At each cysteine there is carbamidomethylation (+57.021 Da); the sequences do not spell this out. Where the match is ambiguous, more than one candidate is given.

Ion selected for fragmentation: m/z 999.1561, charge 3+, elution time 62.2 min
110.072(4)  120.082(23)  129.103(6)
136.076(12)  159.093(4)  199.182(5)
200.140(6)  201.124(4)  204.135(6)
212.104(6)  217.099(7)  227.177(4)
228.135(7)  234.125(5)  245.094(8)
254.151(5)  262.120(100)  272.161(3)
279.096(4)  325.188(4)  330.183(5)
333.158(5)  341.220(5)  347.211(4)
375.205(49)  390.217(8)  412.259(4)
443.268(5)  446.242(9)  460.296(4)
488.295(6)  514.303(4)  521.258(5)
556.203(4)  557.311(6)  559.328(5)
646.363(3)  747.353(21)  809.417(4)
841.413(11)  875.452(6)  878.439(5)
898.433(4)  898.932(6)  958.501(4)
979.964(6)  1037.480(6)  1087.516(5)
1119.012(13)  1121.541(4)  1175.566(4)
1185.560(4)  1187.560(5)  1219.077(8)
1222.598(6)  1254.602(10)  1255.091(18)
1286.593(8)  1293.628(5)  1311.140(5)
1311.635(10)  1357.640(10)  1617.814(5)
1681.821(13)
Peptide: FNIIASLYDYNPNLATYM(+15.99)KPEMWGK
Posterior probability: 99%
Competing matches: none in contention
Mods: oxidation on M18 | Calculated monoisotopic mass: 2994.4296 Da | Precursor error: +5.6 ppm | Matched intensity: 83% | Bonds covered: 18 of 24 | Measured neutral mass: 2994.446 Da
Fragment matches: b2+ (262.120), b3+ (375.205), imm F (120.082), y6+ (747.353), y18++ (1119.012), y14+ (1681.821), imm Y (136.076), y14++ (841.413), y21++ (1254.602), y22++ M+1 (1311.635), y11+ (1357.640), y20++ (1219.077), y10+ (1286.593), b2-NH3+ (245.094), y3+ (390.217), NI internal (228.135), y2+ (204.135), NI-CO internal (200.140), NP internal (212.104), y1-H2O+ (129.103), y17++ (1037.480), y10-CH4SO+ (1222.598), b4+ (488.295), y16++ (979.964), y7+ (875.452), y15++ M+1 (898.932), II-CO internal (199.182), y4+ (521.258), a2+ (234.125), IAS-H2O internal (254.151), y14-CH4SO+ (1617.814), b5+ (559.328), y22++ (1311.140), NII internal (341.220), PNL internal (325.188), y19++ (1175.566), y15++ (898.433), II internal (227.177), SL internal (201.124), a3+ (347.211), y9+ (1185.560), a4+ (460.296), y14-CH4SO++ (809.417), imm W (159.093), NIIA internal (412.259), IAS internal (272.161), b6+ (646.363)

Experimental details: This one is from Homo sapiens. Digestion enzyme: trypsin. Fragmentation technique: HCD.